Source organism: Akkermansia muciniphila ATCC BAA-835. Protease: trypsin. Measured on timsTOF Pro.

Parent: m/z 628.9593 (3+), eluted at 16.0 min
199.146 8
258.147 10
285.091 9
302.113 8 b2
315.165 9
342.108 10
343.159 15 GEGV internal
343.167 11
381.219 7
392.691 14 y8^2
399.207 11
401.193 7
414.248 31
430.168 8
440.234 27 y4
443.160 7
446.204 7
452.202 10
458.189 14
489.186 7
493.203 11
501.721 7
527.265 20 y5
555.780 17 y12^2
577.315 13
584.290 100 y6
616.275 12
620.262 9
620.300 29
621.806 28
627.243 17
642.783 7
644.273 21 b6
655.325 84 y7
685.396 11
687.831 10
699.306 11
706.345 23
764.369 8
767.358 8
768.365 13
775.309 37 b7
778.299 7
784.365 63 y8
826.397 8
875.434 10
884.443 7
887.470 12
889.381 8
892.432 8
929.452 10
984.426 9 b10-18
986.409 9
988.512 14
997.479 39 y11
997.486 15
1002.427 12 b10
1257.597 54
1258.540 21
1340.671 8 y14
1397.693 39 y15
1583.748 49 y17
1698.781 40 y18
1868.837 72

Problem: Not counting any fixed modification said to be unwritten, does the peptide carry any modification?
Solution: Negative.

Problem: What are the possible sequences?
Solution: WDGEGVMIGGVEAGSGAHR [almost certain, 99%]